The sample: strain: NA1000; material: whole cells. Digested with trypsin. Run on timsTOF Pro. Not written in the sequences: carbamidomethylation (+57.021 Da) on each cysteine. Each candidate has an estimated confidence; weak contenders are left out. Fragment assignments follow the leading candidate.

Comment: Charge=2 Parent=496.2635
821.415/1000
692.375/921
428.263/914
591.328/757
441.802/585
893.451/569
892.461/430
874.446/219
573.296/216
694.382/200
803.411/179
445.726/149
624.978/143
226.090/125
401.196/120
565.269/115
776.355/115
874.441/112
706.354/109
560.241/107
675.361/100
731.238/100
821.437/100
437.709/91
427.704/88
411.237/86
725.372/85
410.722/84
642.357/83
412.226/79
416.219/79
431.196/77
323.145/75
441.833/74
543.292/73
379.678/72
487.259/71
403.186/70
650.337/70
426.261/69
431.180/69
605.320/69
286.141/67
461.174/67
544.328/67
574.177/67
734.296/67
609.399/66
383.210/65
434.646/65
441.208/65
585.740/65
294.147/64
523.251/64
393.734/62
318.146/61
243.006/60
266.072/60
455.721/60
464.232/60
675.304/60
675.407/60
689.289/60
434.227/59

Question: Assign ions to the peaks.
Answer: {"428.263": "y4", "591.328": "y5 +Y", "692.375": "y6 +T", "821.415": "y7 +E", "892.461": "y8 +A", "401.196": "b4", "411.237": "y4-NH3", "803.411": "y7-H2O", "874.441": "y8-H2O", "487.259": "precursor-H2O(2+)", "318.146": "int. YPG"}

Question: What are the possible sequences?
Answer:
1) VAETYPGVR, probability 0.99

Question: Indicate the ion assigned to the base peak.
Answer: m/z 821.415: y7, the last 7 residues (ETYPGVR), charge 1+.

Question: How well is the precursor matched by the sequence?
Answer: Calculated m/z: 496.2640; error: -1.0 ppm.